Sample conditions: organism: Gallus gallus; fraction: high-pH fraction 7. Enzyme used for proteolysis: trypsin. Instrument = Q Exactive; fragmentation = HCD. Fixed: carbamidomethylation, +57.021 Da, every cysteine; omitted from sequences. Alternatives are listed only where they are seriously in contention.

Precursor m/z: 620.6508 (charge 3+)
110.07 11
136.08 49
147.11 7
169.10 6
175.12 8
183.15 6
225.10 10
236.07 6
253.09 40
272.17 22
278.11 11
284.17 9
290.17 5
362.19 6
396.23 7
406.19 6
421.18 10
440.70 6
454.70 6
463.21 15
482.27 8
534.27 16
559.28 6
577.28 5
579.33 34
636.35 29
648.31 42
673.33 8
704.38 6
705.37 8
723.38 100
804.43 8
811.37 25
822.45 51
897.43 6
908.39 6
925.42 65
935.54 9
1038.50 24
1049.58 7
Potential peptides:
1) DHPALNYNIVSGPPTHK 0.99
Modified residues: none
Precursor error: -1.1 ppm
Backbone bonds with an ion: 13 of 16
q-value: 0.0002
Precursor neutral mass: 1858.931 Da
Order taken from the database: D1-H2, P3-A4, P14-T15
Marked peaks:
110.07 11 [immonium H]
136.08 49 [immonium Y]
147.11 7 [y1]
169.10 6 [PA internal]
175.12 8 [unassigned]
183.15 6 [unassigned]
225.10 10 [a2]
236.07 6 [unassigned]
253.09 40 [b2]
272.17 22 [unassigned]
278.11 11 [NY internal]
284.17 9 [y2]
290.17 5 [y5^2]
362.19 6 [y7^2]
396.23 7 [PALN internal]
406.19 6 [b7^2]
421.18 10 [b4]
440.70 6 [unassigned]
454.70 6 [b8-NH3^2]
463.21 15 [b8^2]
482.27 8 [y4]
534.27 16 [b5]
559.28 6 [unassigned]
577.28 5 [unassigned]
579.33 34 [y5]
636.35 29 [y6]
648.31 42 [b6]
673.33 8 [PALNYN internal]
704.38 6 [unassigned]
705.37 8 [y7-H2O]
723.38 100 [y7]
804.43 8 [y15^2]
811.37 25 [b7]
822.45 51 [y8]
897.43 6 [a8]
908.39 6 [b8-NH3]
925.42 65 [b8]
935.54 9 [y9]
1038.50 24 [b9]
1049.58 7 [y10]